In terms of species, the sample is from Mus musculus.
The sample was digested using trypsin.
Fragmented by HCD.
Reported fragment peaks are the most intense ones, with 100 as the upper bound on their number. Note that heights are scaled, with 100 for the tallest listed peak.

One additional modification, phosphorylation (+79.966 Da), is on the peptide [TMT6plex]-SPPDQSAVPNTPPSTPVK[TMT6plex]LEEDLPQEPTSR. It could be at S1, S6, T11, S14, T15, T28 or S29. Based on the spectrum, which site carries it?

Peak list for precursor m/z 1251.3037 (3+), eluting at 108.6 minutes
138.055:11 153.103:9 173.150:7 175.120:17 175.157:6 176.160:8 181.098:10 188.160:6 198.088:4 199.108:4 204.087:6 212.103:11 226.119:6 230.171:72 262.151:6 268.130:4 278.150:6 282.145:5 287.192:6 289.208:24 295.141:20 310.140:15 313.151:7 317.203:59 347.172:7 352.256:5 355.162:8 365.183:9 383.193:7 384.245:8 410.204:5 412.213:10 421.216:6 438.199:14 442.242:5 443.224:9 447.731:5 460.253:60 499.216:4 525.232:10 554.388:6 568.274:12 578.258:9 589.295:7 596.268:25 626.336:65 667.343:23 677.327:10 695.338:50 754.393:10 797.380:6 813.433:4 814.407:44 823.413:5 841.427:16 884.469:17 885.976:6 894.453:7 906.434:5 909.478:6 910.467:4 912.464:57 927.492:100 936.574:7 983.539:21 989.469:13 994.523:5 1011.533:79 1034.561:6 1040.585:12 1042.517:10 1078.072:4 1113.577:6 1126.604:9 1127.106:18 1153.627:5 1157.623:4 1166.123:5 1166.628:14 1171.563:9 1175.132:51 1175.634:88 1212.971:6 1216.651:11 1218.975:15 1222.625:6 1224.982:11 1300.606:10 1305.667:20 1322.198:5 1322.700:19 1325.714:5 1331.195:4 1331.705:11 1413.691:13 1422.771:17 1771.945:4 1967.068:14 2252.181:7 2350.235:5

The modification is placed on T11, which gives [TMT6plex]-SPPDQSAVPNT[Phospho]PPSTPVK[TMT6plex]LEEDLPQEPTSR. Evidence: y17++ at 1078.072, y18++ at 1126.604 and y19++ at 1175.132. Fits T11. Does not fit S14. Localization to T11 is in line with y16++ at 1034.561, y18++ at 1126.604 and y19++ at 1175.132; localization to T15 is not. Compatible with b6 at 841.427, b7 at 912.464 and b8 at 1011.533: T11. Not compatible: S6.

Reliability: very high
Annotation: 175.120: y1, 262.151: y2, 460.253: y4, 589.295: y5, 814.407: y7, 927.492: y8, 1042.517: y9, 1171.563: y10, 1300.606: y11, 1413.691: y12, 885.976: y13++, 1967.068: y15, 1034.561: y16++, 1078.072: y17++, 1126.604: y18++, 1175.132: y19++, 317.203: b1, 626.336: b4, 754.393: b5, 841.427: b6, 912.464: b7, 1011.533: b8, 1222.625: b10, 442.242: y4-H2O, 443.224: y4-NH3, 797.380: y7-NH3, 909.478: y8-H2O, 910.467: y8-NH3, 1166.123: y19-H2O++, 1166.628: y19-NH3++, 1216.651: y20-H3PO4++, 1322.198: y22-H3PO4++, 823.413: b6-H2O, 894.453: b7-H2O, 1305.667: b11-H3PO4, 289.208: a1, 813.433: a6, 884.469: a7, 983.539: a8, 181.098: internal TP-H2O, 199.108: internal TP, 212.103: internal PN, 226.119: internal PQ, 282.145: internal PPS, 310.140: internal PPD, 355.162: internal PQE, 383.193: internal PPST, 438.199: internal PPDQ, 499.216: internal PDQSA, 525.232: internal PPDQS, 554.388: internal PVK[TMT6plex], 596.268: internal PPDQSA, 230.171: intact tag, 1127.106: y18++ 13C, 1175.634: y19++ 13C